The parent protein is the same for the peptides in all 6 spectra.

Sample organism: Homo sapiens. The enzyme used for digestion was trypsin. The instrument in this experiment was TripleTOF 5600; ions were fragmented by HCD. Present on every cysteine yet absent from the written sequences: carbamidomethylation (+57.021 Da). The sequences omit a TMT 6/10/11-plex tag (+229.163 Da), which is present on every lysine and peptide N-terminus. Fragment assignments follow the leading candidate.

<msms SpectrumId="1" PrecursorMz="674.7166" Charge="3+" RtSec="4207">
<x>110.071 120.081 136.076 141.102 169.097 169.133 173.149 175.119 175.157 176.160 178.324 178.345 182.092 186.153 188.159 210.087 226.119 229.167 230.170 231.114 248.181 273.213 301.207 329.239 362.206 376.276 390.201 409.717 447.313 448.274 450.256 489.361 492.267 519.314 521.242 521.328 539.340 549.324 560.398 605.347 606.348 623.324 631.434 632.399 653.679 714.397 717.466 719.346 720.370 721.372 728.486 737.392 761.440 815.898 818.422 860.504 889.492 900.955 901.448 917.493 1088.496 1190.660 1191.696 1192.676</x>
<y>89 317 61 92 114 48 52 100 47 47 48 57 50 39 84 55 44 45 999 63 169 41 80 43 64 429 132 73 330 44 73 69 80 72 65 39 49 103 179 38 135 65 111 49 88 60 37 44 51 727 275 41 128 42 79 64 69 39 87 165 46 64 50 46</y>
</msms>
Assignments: 376.276 [y1 +K]; 447.313 [y2 +A]; 560.398 [y3 +I]; 631.434 [y4 +A]; 728.486 [y5 +P]; 450.256 [b2 +YG]; 549.324 [b3 +V]; 606.348 [b4 +G]; 721.372 [b5 +D]; 818.422 [b6 +P]; 917.493 [b7 +V]; 521.328 [a3]; 141.102 [internal PA-CO]; 169.097 [internal PA]; 120.081 [immonium F]; 136.076 [immonium Y]; 230.170 [whole tag]
Peptide call: YGVGDPVFTEPAIAK
Confidence: confident
Not ruled out: -

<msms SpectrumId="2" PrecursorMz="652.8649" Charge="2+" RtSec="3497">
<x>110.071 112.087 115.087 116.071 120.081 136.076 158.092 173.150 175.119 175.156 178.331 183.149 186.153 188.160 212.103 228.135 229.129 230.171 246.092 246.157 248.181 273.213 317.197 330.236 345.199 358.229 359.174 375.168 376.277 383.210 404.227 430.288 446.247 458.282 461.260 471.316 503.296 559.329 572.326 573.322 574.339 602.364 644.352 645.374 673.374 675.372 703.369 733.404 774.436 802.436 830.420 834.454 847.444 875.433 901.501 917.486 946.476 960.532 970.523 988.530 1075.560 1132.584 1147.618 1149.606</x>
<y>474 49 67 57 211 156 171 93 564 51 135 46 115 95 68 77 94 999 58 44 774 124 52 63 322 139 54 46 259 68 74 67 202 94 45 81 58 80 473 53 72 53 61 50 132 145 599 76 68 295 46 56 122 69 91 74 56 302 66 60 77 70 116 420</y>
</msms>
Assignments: 175.119 [y1 +R]; 246.157 [y2 +A]; 317.197 [y3 +A]; 404.227 [y4 +S]; 503.296 [y5 +V]; 602.364 [y6 +V]; 733.404 [y7 +M]; 847.444 [y8 +N]; 960.532 [y9 +L]; 345.199 [b1 +D]; 458.282 [b2 +L]; 572.326 [b3 +N]; 703.369 [b4 +M]; 802.436 [b5 +V]; 901.501 [b6 +V]; 988.530 [b7 +S]; 158.092 [y1-NH3]; 229.129 [y2-NH3]; 830.420 [y8-NH3]; 970.523 [b7-H2O]; 430.288 [a2]; 675.372 [a4]; 774.436 [a5]; 644.352 [parent-NH3²⁺]; 359.174 [internal LNM]; 112.087 [immonium R-NH3]; 230.171 [whole tag]
Peptide call: DLNMVVSAAR
Confidence: confident
Not ruled out: -

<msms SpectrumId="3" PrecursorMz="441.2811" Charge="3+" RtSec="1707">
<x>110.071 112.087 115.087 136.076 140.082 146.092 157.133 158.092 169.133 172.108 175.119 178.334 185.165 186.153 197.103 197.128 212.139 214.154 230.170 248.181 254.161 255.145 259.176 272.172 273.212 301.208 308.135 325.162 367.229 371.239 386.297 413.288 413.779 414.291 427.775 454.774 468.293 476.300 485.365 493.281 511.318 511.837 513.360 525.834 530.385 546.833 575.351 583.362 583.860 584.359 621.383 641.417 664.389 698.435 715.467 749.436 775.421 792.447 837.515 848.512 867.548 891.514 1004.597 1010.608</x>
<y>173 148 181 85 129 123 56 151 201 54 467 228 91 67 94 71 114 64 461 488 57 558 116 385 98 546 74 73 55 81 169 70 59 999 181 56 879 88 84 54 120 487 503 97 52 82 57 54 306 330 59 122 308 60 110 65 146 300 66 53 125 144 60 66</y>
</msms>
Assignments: 175.119 [y1 +R]; 272.172 [y2 +P]; 371.239 [y3 +V]; 468.293 [y4 +P]; 454.774 [y8²⁺]; 511.318 [y9²⁺ +L]; 301.208 [b1 +A]; 414.291 [b2 +L]; 513.360 [b3 +V]; 641.417 [b4 +Q]; 698.435 [b5 +G]; 427.775 [b6²⁺ +R]; 476.300 [b7²⁺ +P]; 525.834 [b8²⁺ +V]; 158.092 [y1-NH3]; 254.161 [y2-H2O]; 255.145 [y2-NH3]; 664.389 [y6-NH3]; 792.447 [y7-NH3]; 891.514 [y8-NH3]; 1004.597 [y9-NH3]; 837.515 [b6-NH3]; 273.212 [a1]; 386.297 [a2]; 485.365 [a3]; 169.133 [internal PV-CO]; 197.128 [internal PV]; 112.087 [immonium R-NH3]; 230.170 [whole tag]
Peptide call: ALVQGRPVPR
Confidence: confident
Not ruled out: -

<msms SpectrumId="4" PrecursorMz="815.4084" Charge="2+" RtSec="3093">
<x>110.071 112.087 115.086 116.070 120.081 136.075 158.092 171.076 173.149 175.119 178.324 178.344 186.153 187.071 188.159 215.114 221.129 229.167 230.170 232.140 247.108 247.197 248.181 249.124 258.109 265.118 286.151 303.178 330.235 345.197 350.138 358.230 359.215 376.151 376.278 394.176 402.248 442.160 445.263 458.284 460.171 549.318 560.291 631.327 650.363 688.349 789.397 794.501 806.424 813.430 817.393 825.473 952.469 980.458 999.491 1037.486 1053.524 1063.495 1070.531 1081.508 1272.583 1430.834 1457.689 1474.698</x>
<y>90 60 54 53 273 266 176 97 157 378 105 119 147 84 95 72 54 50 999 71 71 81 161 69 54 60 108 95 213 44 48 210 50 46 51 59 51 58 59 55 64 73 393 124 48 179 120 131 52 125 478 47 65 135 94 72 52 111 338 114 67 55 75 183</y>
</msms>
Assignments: 175.119 [y1 +R]; 232.140 [y2 +G]; 303.178 [y3 +A]; 402.248 [y4 +V]; 549.318 [y5 +F]; 650.363 [y6 +T]; 813.430 [y7 +Y]; 999.491 [y9 +GE]; 1070.531 [y10 +A]; 1272.583 [y12 +SD]; 358.230 [b1 +Q]; 445.263 [b2 +S]; 560.291 [b3 +D]; 631.327 [b4 +A]; 688.349 [b5 +G]; 817.393 [b6 +E]; 980.458 [b7 +Y]; 1081.508 [b8 +T]; 158.092 [y1-NH3]; 215.114 [y2-NH3]; 286.151 [y3-NH3]; 1063.495 [b8-H2O]; 330.235 [a1]; 789.397 [a6]; 187.071 [internal DA]; 221.129 [internal TF-CO]; 247.108 [internal YT-H2O]; 249.124 [internal TF]; 258.109 [internal AGE]; 265.118 [internal YT]; 350.138 [internal GEY]; 112.087 [immonium R-NH3]; 120.081 [immonium F]; 136.075 [immonium Y]; 230.170 [whole tag]
Peptide call: QSDAGEYTFVAGR
Confidence: confident
Not ruled out: -

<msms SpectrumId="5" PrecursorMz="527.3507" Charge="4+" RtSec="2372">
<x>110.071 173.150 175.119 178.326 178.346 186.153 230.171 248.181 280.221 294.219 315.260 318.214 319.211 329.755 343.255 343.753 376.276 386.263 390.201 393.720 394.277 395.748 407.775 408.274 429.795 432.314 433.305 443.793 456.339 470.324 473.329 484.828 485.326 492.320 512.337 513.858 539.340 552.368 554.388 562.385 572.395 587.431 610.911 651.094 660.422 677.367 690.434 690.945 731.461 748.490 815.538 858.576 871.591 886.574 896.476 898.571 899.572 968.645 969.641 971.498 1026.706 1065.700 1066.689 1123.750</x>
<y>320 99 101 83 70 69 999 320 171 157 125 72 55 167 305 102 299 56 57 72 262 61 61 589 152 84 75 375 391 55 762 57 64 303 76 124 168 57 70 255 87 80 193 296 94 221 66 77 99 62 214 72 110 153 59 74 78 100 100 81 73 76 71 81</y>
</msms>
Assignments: 376.276 [y1 +K]; 473.329 [y2 +P]; 572.395 [y3 +V]; 1026.706 [y5 +PK]; 513.858 [y5²⁺]; 562.385 [y6²⁺ +P]; 610.911 [y7²⁺ +P]; 587.431 [b1 +K]; 294.219 [b1²⁺]; 343.753 [b2²⁺ +V]; 815.538 [b3 +E]; 408.274 [b3²⁺]; 886.574 [b4 +A]; 443.793 [b4²⁺]; 492.320 [b5²⁺ +P]; 512.337 [b8³⁺ +PPK]; 554.388 [y3-H2O]; 552.368 [internal PPK]; 748.490 [internal PPPKV]; 230.171 [whole tag]
Peptide call: KVEAPPPKVPK
Confidence: confident
Not ruled out: -

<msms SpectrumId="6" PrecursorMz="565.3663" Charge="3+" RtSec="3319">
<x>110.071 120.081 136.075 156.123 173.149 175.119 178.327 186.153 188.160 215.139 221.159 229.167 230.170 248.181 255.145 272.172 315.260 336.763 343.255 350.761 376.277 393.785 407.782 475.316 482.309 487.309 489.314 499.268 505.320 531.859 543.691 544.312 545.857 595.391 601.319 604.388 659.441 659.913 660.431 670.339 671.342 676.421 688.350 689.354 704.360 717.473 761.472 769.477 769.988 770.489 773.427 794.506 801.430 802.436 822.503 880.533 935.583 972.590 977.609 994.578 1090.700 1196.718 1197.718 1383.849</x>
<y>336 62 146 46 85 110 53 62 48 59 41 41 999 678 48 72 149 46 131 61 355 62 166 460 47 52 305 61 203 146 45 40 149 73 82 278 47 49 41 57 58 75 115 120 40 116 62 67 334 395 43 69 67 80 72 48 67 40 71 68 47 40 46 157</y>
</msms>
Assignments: 376.277 [y1 +K]; 505.320 [y2 +E]; 604.388 [y3 +V]; 717.473 [y4 +I]; 880.533 [y5 +Y]; 994.578 [y6 +N]; 676.421 [y7²⁺ +K]; 343.255 [b1 +I]; 350.761 [b2²⁺ +K]; 407.782 [b3²⁺ +N]; 489.314 [b4²⁺ +Y]; 1090.700 [b5 +I]; 545.857 [b5²⁺]; 595.391 [b6²⁺ +V]; 659.913 [b7²⁺ +E]; 487.309 [y2-H2O]; 315.260 [a1]; 136.075 [immonium Y]; 230.170 [whole tag]
Peptide call: IKNYIVEK
Confidence: confident
Not ruled out: -

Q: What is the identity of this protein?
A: Titin (TTN, Q8WZ42).